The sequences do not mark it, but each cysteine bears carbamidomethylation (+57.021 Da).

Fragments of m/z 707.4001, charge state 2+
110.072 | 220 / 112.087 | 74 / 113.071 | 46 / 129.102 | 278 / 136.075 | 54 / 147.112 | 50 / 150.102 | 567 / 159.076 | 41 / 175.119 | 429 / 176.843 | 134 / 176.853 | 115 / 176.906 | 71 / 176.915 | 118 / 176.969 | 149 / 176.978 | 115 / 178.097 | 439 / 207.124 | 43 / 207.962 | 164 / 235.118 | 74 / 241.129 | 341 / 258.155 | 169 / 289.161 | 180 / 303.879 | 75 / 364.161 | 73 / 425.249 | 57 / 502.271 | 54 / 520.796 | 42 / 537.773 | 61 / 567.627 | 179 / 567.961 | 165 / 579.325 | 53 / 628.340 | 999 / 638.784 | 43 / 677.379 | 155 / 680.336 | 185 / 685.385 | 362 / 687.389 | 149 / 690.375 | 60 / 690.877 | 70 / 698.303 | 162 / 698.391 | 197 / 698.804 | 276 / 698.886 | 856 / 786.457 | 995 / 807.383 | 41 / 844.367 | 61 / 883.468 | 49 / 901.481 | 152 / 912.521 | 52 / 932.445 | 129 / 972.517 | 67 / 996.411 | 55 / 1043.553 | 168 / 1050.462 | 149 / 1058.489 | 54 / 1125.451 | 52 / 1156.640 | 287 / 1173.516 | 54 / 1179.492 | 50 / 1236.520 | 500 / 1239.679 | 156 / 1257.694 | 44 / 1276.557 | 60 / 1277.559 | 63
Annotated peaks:
ion	m/z
imm R-NH3	112.09
y(1)	175.12
b(2)-NH3	241.13
b(2)	258.16
b(4)-NH3	425.25
y(5)	502.27
b(11) 2+	520.80
b(6)	628.34
y(7)	687.39
precursor-H2O 2+	698.39
precursor-NH3 2+	698.89
y(8)	786.46
y(9)-H2O	883.47
y(9)	901.48
b(9)	912.52
y(10)	972.52
y(11)	1043.55
y(12)	1156.64
b(13)	1239.68
Interpretation: TRLAADVGKGAAQR 99%
Formula: C58H104N22O19
Calculated mass: 1412.7848 Da
Error: +0.6 ppm
Explained intensity: 46%
Cleavages seen: 9 of 13
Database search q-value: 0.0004
From protein: ADP/ATP translocase 1 (SLC25A4, P12235)
Location: 139-152
Protein's organism: Homo sapiens
Observed mass: 1412.786 Da

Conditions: The analysed material came from Homo sapiens. Conditions of this sample: material: right atrium biopsy; clinical group: mitral valve regurgitation; fraction: 5. The proteins had been digested by trypsin. The mass spectrometer used was Q Exactive, with HCD as the fragmentation method.